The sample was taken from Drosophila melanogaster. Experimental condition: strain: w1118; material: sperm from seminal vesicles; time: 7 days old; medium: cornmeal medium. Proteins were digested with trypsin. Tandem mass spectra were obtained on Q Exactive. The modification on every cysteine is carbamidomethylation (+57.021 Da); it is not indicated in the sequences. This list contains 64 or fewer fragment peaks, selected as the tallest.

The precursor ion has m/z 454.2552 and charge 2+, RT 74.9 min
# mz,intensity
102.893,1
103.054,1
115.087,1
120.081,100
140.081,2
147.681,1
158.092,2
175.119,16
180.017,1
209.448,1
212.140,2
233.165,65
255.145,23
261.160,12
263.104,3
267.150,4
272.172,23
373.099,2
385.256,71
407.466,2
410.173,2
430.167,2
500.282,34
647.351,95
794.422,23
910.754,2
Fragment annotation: 175.119 = y1 +R; 272.172 = y2 +P; 385.256 = y3 +I; 500.282 = y4 +D; 647.351 = y5 +F; 794.422 = y6 +F; 261.160 = b2 +LF; 158.092 = y1-NH3; 255.145 = y2-NH3; 233.165 = a2; 263.104 = FD internal; 410.173 = FFD internal; 120.081 = imm F
Proposed peptide: LFFDIPR
Conf.: 99%
Mods: none
Elemental formula: C45H66N10O10
Monoisotopic mass: 906.4963 Da
Mass error: -0.5 ppm
Source protein: Male fertility factor kl5 (kl-5, Q5LJN5)
Order taken from the database: none